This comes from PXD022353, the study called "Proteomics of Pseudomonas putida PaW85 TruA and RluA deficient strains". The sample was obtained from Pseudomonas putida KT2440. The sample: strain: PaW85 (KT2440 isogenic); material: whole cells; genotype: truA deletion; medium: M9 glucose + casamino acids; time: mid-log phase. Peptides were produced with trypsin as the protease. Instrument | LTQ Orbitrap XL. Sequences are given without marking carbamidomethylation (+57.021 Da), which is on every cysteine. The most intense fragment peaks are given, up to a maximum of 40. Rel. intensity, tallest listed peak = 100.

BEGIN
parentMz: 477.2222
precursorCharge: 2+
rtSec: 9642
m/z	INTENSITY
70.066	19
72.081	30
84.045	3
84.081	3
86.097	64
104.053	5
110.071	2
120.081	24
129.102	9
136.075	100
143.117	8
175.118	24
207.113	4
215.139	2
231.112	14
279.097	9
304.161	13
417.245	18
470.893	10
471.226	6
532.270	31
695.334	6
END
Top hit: [Gln->pyro-Glu]-QFYDLER, probability 99%
Modifications: cyclisation to pyroglutamate on the N-terminus; Calculated monoisotopic mass: 952.4290 Da; Matched intensity: 76%; Backbone bonds with an ion: 5 of 6; Protein: Ribosomal silencing factor RsfS (rsfS, Q88DL6); Residues: 101-107; Organism: Pseudomonas putida; Stretches of unproven order: Q1-F2
Peak identities:
m/z 84.045: a(1)
m/z 86.097: imm L/I
m/z 120.081: imm F
m/z 136.075: imm Y
m/z 175.118: y(1)
m/z 231.112: a(2)
m/z 279.097: int YD
m/z 304.161: y(2)
m/z 417.245: y(3)
m/z 532.270: y(4)
m/z 695.334: y(5)